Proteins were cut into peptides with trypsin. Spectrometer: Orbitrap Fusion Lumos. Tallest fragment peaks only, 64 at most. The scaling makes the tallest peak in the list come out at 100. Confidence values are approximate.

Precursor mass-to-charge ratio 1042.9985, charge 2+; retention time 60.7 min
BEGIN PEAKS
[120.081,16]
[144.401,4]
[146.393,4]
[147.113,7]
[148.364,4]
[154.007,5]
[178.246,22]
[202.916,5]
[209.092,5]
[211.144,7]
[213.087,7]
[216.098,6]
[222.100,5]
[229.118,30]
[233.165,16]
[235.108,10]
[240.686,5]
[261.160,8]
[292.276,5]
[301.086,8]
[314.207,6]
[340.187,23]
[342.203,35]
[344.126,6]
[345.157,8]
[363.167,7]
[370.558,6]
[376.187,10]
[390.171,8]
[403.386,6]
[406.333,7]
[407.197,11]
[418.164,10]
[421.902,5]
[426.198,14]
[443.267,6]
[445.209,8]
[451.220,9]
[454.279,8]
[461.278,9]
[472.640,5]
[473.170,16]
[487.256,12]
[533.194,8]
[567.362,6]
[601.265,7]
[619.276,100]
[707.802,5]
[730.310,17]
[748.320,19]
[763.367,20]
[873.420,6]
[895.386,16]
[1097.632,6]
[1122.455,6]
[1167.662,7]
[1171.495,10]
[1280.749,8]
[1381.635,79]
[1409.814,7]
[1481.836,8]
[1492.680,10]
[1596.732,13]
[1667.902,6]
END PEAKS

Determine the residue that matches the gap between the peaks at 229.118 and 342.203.
Gap: 113.085 | Match: leucine or isoleucine (L/I) | Residue mass: 113.084

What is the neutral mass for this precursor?
Neutral mass = 2 × (m/z − 1.00728) = 2083.982 Da.

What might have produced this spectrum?
LDLFSQPLEFFEPDMEK, 99%

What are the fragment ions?
y5 = 619.276 | y11 = 1381.635 | b3 = 342.203 | b2 = 229.118 | int(PLE) = 340.187 | int(PLEFFE) = 763.367 | y6 = 748.320 | y6-H2O = 730.310 | imm(F) = 120.081 | int(EPDM) = 473.170 | int(LF-CO) = 233.165 | y7 = 895.386 | y13 = 1596.732 | int(PLEF) = 487.256 | y3 = 407.197 | int(DLF) = 376.187 | y12-NH3 = 1492.680 | y9 = 1171.495 | int(FS) = 235.108 | int(LF) = 261.160 | int(FSQ-H2O) = 345.157 | y3-NH3 = 390.171 | y1 = 147.113 | int(PL) = 211.144 | int(FSQ) = 363.167 | y5-H2O = 601.265 | int(PD) = 213.087 | int(SQ) = 216.098 | a3 = 314.207 | int(PDM) = 344.126

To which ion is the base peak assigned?
At m/z 619.276: y5, corresponding to the last 5 residues (PDMEK), charge 1+.